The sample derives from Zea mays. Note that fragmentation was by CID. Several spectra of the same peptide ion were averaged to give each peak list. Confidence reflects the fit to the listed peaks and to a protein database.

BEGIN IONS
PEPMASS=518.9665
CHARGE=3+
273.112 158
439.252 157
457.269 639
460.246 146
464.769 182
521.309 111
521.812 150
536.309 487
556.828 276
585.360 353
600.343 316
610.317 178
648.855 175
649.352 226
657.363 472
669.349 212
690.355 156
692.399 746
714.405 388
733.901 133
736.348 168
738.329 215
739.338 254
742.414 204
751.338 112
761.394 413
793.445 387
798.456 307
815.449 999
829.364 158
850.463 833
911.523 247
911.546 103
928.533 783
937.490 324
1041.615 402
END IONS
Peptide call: AGLNSAIITEKPNVK (0.99)
PTMs: none | Molecular formula: C68H119N19O22 | Residues the ladder does not order: G2-L3, P12-K15
Fragment assignments: 457.269 y4 | 585.360 y5 +K | 714.405 y6 +E | 815.449 y7 +T | 928.533 y8 +I | 464.769 y8++ | 1041.615 y9 +I | 521.309 y9++ | 556.828 y10++ +A | 600.343 y11++ +S | 657.363 y12++ +N | 742.414 y14++ +GL | 439.252 y4-H2O | 648.855 y12-NH3++ | 733.901 y14-NH3++ | 273.112 int(NSA) | 649.352 y12-NH3++ isotope